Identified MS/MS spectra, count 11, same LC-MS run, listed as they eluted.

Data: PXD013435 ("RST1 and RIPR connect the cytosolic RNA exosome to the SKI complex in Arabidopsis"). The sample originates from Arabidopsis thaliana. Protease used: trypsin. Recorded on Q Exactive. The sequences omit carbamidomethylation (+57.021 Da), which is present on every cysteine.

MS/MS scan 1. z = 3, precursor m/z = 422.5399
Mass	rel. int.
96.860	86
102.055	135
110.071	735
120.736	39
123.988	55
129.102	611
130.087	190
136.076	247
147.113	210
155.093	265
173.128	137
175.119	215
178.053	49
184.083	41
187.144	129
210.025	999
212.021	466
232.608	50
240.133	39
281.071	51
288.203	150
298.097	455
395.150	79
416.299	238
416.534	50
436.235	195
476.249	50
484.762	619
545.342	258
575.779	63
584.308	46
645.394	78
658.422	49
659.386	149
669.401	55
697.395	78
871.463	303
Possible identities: {"HCPPDNEKLR": "99%"}
PTMs: only the fixed ones; Theoretical neutral mass: 1264.5983 Da; Matched intensity: 47%; From protein: Probable methyltransferase PMT14 (At4g18030, Q94EJ6)
Fragment assignments: imm. E at 102.06; imm. H at 110.07; y1+ at 175.12; y2+ at 288.20; b2+ at 298.10; b3+ at 395.15; y3+ at 416.30; parent-H2O+++ at 416.53; y7++ at 436.24; y8-NH3++ at 476.25; y8++ at 484.76; y4+ at 545.34; y5+ at 659.39; y7+ at 871.46

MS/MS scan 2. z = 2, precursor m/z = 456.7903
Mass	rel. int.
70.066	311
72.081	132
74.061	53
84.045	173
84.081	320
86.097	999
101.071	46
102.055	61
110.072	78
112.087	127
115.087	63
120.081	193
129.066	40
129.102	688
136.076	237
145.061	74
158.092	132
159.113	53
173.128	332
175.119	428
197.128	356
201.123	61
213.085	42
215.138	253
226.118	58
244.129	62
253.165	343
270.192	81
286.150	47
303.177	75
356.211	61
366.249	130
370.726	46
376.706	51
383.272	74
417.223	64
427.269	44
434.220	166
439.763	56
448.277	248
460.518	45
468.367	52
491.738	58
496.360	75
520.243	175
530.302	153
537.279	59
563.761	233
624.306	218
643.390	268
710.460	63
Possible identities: {"LRIINQR": "99%"}
PTMs: none; Theoretical neutral mass: 911.5665 Da; Matched intensity: 43%
Fragment assignments: imm. Q-NH3 at 84.05; imm. L/I at 86.10; imm. Q at 101.07; imm. R-NH3 at 112.09; y1-NH3+ at 158.09; y1+ at 175.12; b2-NH3+ at 253.17; b2+ at 270.19; y2-NH3+ at 286.15; y2+ at 303.18; b3-NH3+ at 366.25; b3+ at 383.27; y3+ at 417.22; parent-NH3++ at 448.28; a4+ at 468.37; b4+ at 496.36; y4+ at 530.30; y5+ at 643.39

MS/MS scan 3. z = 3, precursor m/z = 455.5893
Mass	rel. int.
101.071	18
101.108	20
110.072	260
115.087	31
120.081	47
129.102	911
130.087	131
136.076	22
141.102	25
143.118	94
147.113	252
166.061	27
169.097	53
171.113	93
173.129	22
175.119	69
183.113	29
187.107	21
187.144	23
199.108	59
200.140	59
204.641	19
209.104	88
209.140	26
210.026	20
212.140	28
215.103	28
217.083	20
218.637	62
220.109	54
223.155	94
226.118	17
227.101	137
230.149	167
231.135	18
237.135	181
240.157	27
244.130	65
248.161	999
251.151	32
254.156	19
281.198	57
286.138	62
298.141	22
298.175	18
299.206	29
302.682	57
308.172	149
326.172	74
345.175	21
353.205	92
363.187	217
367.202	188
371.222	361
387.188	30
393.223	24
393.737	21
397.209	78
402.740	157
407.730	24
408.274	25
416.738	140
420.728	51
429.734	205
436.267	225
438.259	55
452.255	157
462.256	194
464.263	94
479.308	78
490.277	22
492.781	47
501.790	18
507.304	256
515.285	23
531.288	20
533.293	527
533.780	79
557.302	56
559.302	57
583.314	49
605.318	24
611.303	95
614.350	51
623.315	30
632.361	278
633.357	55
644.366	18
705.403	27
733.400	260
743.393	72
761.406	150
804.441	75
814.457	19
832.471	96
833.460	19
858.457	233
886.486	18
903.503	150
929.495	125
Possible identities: {"AKVHAPEVAVDTK": "99%"}
PTMs: none; Theoretical neutral mass: 1363.7460 Da; Matched intensity: 83%
Fragment assignments: imm. K at 101.11; imm. H at 110.07; y1-H2O+ at 129.10; y1-NH3+ at 130.09; b3-H2O++ at 141.10; internal-VA-CO at 143.12; y1+ at 147.11; internal-AP at 169.10; internal-VA at 171.11; b2-NH3+ at 183.11; internal-VD-CO at 187.11; internal-PE-CO at 199.11; b2+ at 200.14; internal-HA at 209.10; internal-VH-CO at 209.14; internal-VD at 215.10; internal-DT at 217.08; b4++ at 218.64; internal-PE at 227.10; y2-H2O+ at 230.15; y2-NH3+ at 231.14; internal-VH at 237.14; y2+ at 248.16; b5++ at 254.16; b3-H2O+ at 281.20; internal-AVD at 286.14; internal-APE at 298.14; b3+ at 299.21; b6++ at 302.68; y6-NH3++ at 308.17; internal-PEV at 326.17; y3-H2O+ at 345.18; y3+ at 363.19; b7++ at 367.20; internal-AVDT at 387.19; internal-APEV at 397.21; b8-H2O++ at 407.73; a4+ at 408.27; b8++ at 416.74; y8-H2O++ at 420.73; y8++ at 429.73; b4+ at 436.27; b9++ at 452.26; y4+ at 462.26; a5+ at 479.31; b5-NH3+ at 490.28; b10-H2O++ at 492.78; b10++ at 501.79; b5+ at 507.30; y5-H2O+ at 515.29; y5+ at 533.29; y10++ at 533.78; b11++ at 559.30; y11++ at 583.31; internal-PEVAVD at 611.30; y6-H2O+ at 614.35; y6+ at 632.36; a7+ at 705.40; b7+ at 733.40; y7-H2O+ at 743.39; y7+ at 761.41; b8-H2O+ at 814.46; b8+ at 832.47; y8+ at 858.46; b9-NH3+ at 886.49; b9+ at 903.50; y9+ at 929.50

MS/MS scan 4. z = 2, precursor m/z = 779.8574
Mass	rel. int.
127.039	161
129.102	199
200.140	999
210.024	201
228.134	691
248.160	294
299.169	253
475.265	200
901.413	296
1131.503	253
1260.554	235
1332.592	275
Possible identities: {"NLAETESCYKDTK": "90%"}
PTMs: only the fixed ones; Theoretical neutral mass: 1557.6981 Da; Matched intensity: 79%
Fragment assignments: y1-H2O+ at 129.10; a2+ at 200.14; b2+ at 228.13; y2+ at 248.16; b3+ at 299.17; y7+ at 901.41; y9+ at 1131.50; y10+ at 1260.55

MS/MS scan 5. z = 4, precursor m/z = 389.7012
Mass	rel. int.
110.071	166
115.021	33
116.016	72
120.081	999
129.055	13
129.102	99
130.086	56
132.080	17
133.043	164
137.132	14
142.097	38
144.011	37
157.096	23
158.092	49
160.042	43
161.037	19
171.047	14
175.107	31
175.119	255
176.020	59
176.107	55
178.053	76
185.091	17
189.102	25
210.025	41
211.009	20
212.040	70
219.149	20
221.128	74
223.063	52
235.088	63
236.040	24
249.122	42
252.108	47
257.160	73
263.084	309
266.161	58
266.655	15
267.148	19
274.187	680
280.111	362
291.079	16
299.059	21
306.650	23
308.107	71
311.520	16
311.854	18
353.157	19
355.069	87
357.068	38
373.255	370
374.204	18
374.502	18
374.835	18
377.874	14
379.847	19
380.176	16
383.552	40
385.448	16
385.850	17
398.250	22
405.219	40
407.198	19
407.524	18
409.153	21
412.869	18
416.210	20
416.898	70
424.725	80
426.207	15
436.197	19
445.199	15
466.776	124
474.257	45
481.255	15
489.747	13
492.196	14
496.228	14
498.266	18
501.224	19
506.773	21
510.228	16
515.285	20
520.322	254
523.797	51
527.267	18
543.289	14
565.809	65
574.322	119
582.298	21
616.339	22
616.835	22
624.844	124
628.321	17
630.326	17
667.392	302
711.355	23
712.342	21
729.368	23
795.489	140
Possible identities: {"CFTTNHKFFVVR": "99%"}
PTMs: only the fixed ones; Theoretical neutral mass: 1554.7766 Da; Matched intensity: 68%; From protein: NAD(P)H-quinone oxidoreductase subunit K, chloroplastic (ndhK, P56756)
Fragment assignments: imm. H at 110.07; imm. F at 120.08; a1+ at 133.04; y1-NH3+ at 158.09; y1+ at 175.12; internal-FT-CO at 221.13; internal-FT at 249.12; internal-NH at 252.11; y2-NH3+ at 257.16; internal-HK at 266.16; y2+ at 274.19; a2+ at 280.11; b2+ at 308.11; y7+++ at 311.52; y7+++ isotope at 311.85; internal-TNH at 353.16; y3+ at 373.26; parent-NH3++++ at 385.45; y6++ at 398.25; b3+ at 409.15; y10+++ at 416.90; b7-H2O++ at 436.20; b7++ at 445.20; y7++ at 466.78; b8-NH3++ at 510.23; y8-NH3++ at 515.29; y4+ at 520.32; y8++ at 523.80; y9-NH3++ at 565.81; y9++ at 574.32; y10++ at 624.84; y5+ at 667.39; y6+ at 795.49

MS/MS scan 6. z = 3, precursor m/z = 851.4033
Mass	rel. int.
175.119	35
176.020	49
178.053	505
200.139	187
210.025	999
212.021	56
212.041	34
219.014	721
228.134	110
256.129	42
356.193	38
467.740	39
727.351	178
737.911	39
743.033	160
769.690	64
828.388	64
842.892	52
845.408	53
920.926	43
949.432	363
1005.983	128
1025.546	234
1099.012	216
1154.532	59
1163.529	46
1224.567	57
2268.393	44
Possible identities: {"NLQGELGGQSDGFVSENDRSSLSR": "90%"}
PTMs: none; Theoretical neutral mass: 2551.1899 Da; Matched intensity: 33%
Fragment assignments: y1+ at 175.12; a2+ at 200.14; b2+ at 228.13; b3+ at 356.19; y8++ at 467.74; y13++ at 727.35; y15++ at 828.39; parent-H2O+++ at 845.41; y17++ at 920.93; y18++ at 949.43; y19++ at 1005.98; y21++ at 1099.01; y22-NH3++ at 1154.53

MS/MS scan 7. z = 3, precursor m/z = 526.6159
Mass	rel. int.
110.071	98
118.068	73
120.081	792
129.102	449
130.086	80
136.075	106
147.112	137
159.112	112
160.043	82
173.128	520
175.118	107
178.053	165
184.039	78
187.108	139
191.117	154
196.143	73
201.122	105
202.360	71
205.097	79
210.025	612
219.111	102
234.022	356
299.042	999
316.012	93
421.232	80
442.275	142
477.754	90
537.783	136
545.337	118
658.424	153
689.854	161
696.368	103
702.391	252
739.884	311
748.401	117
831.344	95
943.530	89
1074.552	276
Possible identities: {"VSGFLMSDKLEVPR": "90%"}
PTMs: none; Theoretical neutral mass: 1576.8283 Da; Matched intensity: 27%
Fragment assignments: imm. F at 120.08; a2+ at 159.11; y1+ at 175.12; b2+ at 187.11; y9++ at 537.78; y12++ at 696.37; y13++ at 739.88; y8+ at 943.53; y9+ at 1074.55

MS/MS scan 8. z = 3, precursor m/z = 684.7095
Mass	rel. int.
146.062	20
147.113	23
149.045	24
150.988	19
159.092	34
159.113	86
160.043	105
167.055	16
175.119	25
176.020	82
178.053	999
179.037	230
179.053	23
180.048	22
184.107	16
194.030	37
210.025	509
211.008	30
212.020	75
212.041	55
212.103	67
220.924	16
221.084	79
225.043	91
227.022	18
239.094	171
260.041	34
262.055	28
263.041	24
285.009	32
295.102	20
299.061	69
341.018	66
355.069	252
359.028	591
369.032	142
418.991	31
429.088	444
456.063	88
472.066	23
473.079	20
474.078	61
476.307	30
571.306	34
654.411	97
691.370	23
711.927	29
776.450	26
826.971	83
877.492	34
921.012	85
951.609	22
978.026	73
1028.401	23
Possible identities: {"PNSTTEDSVAVPLLPSLRR": "90%"}
PTMs: none; Theoretical neutral mass: 2051.1011 Da; Matched intensity: 11%
Fragment assignments: y1+ at 175.12; a2+ at 184.11; b2+ at 212.10; y8++ at 476.31; y12++ at 654.41; y13++ at 711.93; y14++ at 776.45; y15++ at 826.97; y16++ at 877.49; y17++ at 921.01; y8+ at 951.61; y18++ at 978.03

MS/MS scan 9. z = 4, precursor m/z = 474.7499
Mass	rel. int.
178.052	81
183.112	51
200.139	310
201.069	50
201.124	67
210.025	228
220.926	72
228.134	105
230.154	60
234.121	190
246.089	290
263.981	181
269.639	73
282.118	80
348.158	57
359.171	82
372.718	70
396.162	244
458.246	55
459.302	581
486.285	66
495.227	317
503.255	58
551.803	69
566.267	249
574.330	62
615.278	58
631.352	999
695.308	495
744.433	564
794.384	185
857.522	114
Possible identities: {"SGHNVAEVMNLIGDVRGK": "99%"}
PTMs: none; Theoretical neutral mass: 1894.9683 Da; Matched intensity: 81%
Fragment assignments: internal-NL-CO at 200.14; internal-NL at 228.13; y4++ at 230.15; internal-MN at 246.09; b3+ at 282.12; b7++ at 348.16; internal-MNL at 359.17; y7++ at 372.72; b4+ at 396.16; y4+ at 459.30; y9++ at 486.29; b5+ at 495.23; y10++ at 551.80; b6+ at 566.27; y5+ at 574.33; y6+ at 631.35; b7+ at 695.31; y7+ at 744.43; b8+ at 794.38; y8+ at 857.52

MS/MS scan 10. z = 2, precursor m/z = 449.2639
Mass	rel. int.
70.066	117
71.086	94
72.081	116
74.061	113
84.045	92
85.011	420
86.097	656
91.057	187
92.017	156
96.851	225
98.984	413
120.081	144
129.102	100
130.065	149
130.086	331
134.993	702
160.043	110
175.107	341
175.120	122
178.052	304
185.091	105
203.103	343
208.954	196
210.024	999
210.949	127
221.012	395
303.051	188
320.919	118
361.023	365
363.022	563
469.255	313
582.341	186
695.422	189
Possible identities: {"TTLLFFR": "99%"}
PTMs: none; Theoretical neutral mass: 896.5120 Da; Matched intensity: 28%
Fragment assignments: a1+ at 74.06; imm. L/I at 86.10; imm. F at 120.08; a2+ at 175.11; y1+ at 175.12; b2-H2O+ at 185.09; b2+ at 203.10; y3+ at 469.26; y4+ at 582.34; y5+ at 695.42

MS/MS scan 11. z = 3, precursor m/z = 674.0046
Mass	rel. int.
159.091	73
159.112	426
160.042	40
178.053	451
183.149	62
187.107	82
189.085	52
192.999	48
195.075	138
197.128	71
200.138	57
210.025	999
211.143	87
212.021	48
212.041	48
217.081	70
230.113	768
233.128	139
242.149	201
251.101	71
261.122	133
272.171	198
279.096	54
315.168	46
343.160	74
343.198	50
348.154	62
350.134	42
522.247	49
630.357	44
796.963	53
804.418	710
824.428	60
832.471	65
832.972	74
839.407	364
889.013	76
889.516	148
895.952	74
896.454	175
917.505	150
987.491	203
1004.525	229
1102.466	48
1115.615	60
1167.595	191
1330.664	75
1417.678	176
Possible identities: {"TQLPYSYYSLPFCRPK": "99%"}
PTMs: only the fixed ones; Theoretical neutral mass: 2018.9924 Da; Matched intensity: 40%; From protein: Transmembrane 9 superfamily member 9 (TMN9, Q9C5N2)
Fragment assignments: b2+ at 230.11; b3+ at 343.20; internal-PYS at 348.15; y6+ at 804.42; y13++ at 839.41; y14++ at 895.95; y7+ at 917.51; y8-NH3+ at 987.49; y8+ at 1004.53; y9+ at 1167.60; y10+ at 1330.66; y11+ at 1417.68